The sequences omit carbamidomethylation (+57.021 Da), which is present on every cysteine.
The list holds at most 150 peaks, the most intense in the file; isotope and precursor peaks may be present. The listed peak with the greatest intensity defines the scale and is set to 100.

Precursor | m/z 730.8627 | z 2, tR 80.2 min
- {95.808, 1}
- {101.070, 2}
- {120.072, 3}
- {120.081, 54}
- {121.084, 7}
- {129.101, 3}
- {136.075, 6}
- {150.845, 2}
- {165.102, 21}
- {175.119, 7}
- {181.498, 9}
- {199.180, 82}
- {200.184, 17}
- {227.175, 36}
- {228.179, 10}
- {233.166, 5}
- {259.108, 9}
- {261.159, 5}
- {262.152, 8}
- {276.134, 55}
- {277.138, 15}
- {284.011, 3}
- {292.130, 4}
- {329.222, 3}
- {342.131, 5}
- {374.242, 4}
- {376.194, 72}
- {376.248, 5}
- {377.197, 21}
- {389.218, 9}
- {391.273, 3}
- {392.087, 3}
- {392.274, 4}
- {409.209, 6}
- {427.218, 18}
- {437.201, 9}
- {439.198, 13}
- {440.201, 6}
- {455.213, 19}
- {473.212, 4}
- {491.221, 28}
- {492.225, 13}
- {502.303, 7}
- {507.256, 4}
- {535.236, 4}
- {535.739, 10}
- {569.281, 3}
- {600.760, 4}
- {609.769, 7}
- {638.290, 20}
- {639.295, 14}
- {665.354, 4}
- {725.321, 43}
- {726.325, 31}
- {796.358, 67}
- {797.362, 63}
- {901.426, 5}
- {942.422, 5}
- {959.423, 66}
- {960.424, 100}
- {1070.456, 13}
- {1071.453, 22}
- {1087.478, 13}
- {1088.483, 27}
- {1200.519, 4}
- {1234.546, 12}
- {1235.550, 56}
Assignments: 175.119 -> y1 +R; 262.152 -> y2 +S; 376.194 -> y3 +N; 491.221 -> y4 +N(+0.98); 638.290 -> y5 +F; 725.321 -> y6 +S; 796.358 -> y7 +A; 959.423 -> y8 +Y; 1087.478 -> y9 +Q; 1234.546 -> y10 +F; 227.175 -> b2 +LI; 374.242 -> b3 +F; 502.303 -> b4 +Q; 473.212 -> y4-H2O; 1070.456 -> y9-NH3; 535.236 -> y9-H2O^2; 199.180 -> a2; 233.166 -> internal-IF-CO; 261.159 -> internal-IF; 276.134 -> internal-FQ; 292.130 -> internal-QY; 389.218 -> internal-IFQ; 439.198 -> internal-FQY; 101.070 -> Q immonium; 120.081 -> F immonium; 136.075 -> Y immonium; 121.084 -> F immonium isotope; 200.184 -> a2 isotope; 228.179 -> b2 isotope; 277.138 -> internal-FQ isotope; 377.197 -> y3 isotope; 440.201 -> internal-FQY isotope; 492.225 -> y4 isotope; 639.295 -> y5 isotope; 726.325 -> y6 isotope; 797.362 -> y7 isotope
Proposed sequence: LIFQYASFN(+0.98)NSR (confidence 98%)
Modifications: deamidation on N9
Calculated monoisotopic mass: 1459.7096 Da
Bonds covered: 10 of 11
Observed mass: 1459.711 Da
Order not fixed by the main ion series: none

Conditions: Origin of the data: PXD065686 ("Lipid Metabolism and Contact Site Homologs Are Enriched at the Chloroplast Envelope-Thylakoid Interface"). The sample was obtained from Lathyrus oleraceus. Sample details: material: chloroplast membrane fraction; extract: sucrose gradient membrane fraction, in-gel tryptic digest. The sample was digested using trypsin. The instrument used was Orbitrap Eclipse.